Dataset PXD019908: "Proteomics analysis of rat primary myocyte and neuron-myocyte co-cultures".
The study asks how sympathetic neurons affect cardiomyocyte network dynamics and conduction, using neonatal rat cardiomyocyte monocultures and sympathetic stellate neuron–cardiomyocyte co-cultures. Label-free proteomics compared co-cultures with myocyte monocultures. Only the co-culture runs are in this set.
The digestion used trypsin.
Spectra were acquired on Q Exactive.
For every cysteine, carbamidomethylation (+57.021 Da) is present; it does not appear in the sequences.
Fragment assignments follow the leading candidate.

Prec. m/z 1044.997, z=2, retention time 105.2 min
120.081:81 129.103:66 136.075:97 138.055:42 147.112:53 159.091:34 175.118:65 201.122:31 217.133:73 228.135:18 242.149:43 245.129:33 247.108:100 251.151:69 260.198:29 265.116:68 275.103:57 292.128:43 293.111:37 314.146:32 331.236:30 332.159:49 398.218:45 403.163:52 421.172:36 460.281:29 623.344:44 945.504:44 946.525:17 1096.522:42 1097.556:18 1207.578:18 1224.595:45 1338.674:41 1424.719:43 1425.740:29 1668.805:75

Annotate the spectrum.
y1 at 147.11, y2 at 260.20, y3 at 331.24, y4 at 460.28, y5 at 623.34, y9 at 1096.52, y10 at 1224.60, y12 at 1424.72, y14 at 1668.81, b2 at 293.11, b3 at 421.17, y1-H2O at 129.10, y10-NH3 at 1207.58, b2-H2O at 275.10, b3-H2O at 403.16, a2 at 265.12, internal SL at 201.12, internal PF-CO at 217.13, internal LQ at 242.15, internal PF at 245.13, internal YQ at 292.13, internal PFS at 332.16, immonium F at 120.08, immonium Y at 136.08

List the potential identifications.
EYQPFSLQCEALYEALK (99%)